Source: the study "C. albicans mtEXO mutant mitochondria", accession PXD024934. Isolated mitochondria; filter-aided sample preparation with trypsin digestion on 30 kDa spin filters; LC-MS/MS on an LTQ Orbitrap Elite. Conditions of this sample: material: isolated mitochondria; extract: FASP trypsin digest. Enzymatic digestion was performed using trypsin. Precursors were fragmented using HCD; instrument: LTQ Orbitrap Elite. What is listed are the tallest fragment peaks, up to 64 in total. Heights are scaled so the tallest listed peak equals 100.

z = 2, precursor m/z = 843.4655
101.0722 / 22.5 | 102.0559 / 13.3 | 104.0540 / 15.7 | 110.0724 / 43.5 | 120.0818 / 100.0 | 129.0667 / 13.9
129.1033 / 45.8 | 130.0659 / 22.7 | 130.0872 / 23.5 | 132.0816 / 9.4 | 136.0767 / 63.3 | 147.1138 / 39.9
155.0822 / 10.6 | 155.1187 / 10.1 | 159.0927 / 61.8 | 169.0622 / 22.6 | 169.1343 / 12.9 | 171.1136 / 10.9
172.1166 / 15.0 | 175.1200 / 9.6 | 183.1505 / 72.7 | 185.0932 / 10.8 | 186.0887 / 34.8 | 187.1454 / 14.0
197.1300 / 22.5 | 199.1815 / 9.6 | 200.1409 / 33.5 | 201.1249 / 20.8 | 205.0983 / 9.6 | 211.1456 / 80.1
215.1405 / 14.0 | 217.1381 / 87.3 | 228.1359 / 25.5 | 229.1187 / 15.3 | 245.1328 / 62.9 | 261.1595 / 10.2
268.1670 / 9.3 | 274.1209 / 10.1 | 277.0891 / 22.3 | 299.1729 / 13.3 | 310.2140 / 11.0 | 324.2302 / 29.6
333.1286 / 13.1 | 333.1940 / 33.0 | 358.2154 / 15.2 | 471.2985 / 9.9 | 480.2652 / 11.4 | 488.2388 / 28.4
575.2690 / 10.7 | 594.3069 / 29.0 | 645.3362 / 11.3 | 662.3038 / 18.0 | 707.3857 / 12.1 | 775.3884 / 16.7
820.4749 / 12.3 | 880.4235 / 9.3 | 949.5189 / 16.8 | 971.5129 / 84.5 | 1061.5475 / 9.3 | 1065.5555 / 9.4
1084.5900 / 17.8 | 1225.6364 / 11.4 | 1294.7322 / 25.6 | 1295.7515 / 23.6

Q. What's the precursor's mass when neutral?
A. The neutral mass is 1684.916 Da, from (m/z − 1.00728) × 2.

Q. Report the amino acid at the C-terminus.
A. Lysine, written K.

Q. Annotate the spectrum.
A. E immonium 102.06, M immonium 104.05, F immonium 120.08, y1-H2O 129.10, y1-NH3 130.09, y1 147.11, a2 217.14, b2 245.13, int LPV 310.21, int PIL 324.23, int IFP 358.22, int IFPI 471.30, y4 488.24, y5 575.27, y6 662.30, y7 775.39, y9 971.51, y10 1084.59, y12 1294.73, b12 1295.75

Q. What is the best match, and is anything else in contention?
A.
1. MIFPILPVISSPEDK (confidence 99%)
Probably mixed in: GQM[+15.9949]EFQELINFWK (2+, m/z 843.40): b2 186.09, y2 333.19, y3 480.27, y4 594.31, y6 820.47, y7 949.52